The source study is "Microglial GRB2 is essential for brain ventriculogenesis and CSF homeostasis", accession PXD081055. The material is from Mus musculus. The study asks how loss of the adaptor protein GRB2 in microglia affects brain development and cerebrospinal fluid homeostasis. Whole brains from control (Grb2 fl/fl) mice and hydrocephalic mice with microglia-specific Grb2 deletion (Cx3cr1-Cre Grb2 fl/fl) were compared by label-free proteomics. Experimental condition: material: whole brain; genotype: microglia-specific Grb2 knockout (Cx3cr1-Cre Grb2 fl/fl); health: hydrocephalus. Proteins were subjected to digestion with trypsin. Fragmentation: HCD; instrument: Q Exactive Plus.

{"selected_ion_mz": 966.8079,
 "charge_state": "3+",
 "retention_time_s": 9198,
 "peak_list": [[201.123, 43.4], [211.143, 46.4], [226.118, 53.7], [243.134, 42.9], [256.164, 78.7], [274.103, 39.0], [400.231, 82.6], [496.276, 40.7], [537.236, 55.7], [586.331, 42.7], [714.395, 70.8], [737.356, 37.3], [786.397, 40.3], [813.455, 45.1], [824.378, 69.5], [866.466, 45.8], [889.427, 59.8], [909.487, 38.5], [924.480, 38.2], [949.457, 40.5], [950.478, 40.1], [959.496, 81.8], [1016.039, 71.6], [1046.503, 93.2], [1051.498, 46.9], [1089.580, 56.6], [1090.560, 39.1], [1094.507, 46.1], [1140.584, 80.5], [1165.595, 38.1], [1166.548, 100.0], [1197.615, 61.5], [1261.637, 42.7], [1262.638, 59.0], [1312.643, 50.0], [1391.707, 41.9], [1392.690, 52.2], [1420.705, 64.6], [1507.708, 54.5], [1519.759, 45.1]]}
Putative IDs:
* VVSTFSDMNIILAGGQVDNLSSLTC(cam)EK: 90%
Theoretical neutral mass: 2897.4151 Da
Share of listed intensity explained: 26%
Backbone bonds with an ion: 8 of 26
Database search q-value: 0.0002
Taxon: Mus musculus
Stretches of unproven order: V1-N9, I11-A13, G14-V17, N19-L20, S22-L23, T24-K27
Fragment matches:
* 537.24 = y4
* 737.36 = y6
* 824.38 = y7
* 950.48 = y18-H2O++
* 959.50 = y18++
* 1051.50 = y9
* 1094.51 = b10
* 1166.55 = y10
* 1391.71 = b13
* 1507.71 = y14